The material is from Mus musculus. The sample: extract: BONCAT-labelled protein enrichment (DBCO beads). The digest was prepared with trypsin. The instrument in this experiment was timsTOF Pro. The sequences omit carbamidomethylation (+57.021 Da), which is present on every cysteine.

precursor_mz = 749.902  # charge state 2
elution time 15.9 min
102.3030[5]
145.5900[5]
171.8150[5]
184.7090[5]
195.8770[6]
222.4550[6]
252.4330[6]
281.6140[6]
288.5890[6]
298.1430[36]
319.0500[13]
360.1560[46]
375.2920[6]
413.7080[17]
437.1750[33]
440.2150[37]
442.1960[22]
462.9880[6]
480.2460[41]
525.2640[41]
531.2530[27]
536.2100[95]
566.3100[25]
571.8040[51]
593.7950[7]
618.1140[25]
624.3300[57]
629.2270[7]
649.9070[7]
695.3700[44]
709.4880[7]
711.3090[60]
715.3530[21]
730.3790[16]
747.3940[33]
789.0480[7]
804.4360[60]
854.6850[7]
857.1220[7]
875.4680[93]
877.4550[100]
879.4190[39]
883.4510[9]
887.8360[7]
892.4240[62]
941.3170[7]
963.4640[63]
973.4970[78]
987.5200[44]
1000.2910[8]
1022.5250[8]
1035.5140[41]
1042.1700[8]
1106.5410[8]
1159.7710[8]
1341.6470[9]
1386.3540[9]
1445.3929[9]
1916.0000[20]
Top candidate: (-17.03)-QSVLNVAGETGGKQK
Match confidence: 80%
Could also be: none in contention
Neutral mass: 1497.789 Da
Annotation: {"298.1430": "b3", "525.2640": "b5", "624.3300": "b6", "695.3700": "b7", "730.3790": "y7-17", "747.3940": "y7", "804.4360": "y8", "875.4680": "y9"}